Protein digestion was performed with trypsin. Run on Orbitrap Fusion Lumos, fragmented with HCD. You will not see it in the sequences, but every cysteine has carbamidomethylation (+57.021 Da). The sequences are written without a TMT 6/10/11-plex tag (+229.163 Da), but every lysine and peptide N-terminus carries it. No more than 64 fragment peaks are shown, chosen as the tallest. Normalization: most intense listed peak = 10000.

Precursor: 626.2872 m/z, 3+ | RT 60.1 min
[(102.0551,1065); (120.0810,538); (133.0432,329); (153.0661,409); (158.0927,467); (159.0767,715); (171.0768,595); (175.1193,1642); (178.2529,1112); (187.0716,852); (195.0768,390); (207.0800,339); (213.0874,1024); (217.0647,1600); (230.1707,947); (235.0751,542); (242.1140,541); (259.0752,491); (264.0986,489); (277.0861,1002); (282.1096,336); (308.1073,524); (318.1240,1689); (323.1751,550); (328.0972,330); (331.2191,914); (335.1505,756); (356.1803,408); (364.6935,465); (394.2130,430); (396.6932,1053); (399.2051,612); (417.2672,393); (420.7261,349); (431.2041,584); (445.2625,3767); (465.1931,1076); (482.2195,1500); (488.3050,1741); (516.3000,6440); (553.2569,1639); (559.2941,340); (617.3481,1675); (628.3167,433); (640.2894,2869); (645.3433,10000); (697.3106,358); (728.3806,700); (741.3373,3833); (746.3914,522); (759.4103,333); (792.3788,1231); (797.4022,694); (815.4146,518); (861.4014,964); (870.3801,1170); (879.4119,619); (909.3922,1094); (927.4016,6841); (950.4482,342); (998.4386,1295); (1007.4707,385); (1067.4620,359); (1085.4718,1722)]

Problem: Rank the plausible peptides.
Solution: TNAEM(ox)SAGETSAFCR, probability 99%

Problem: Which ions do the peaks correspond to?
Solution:
102.0551,imm. E
120.0810,imm. F
133.0432,imm. C(cam)
158.0927,y1-NH3
159.0767,int. SA
175.1193,y1
187.0716,int. GE
207.0800,int. M(ox)S-CO
217.0647,int. M(ox)S-H2O
230.1707,cleaved tag
235.0751,int. M(ox)S
259.0752,int. EM(ox)-H2O
277.0861,int. EM(ox)
308.1073,int. FC
318.1240,y2-NH3
331.2191,b1
335.1505,y2
417.2672,a2
445.2625,b2
465.1931,y3-NH3
482.2195,y3
488.3050,a3
516.3000,b3
553.2569,y4
617.3481,a4
628.3167,b4-NH3
640.2894,y5
645.3433,b4
728.3806,b5-CH4SO
741.3373,y6
792.3788,b5
815.4146,b6-CH4SO
861.4014,b6-H2O
870.3801,y7
879.4119,b6
909.3922,y8-H2O
927.4016,y8
950.4482,b7
998.4386,y9
1007.4707,b8
1067.4620,y10-H2O
1085.4718,y10

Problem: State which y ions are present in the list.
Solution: y1, y2, y3, y4, y5, y6, y7, y8, y9 and y10.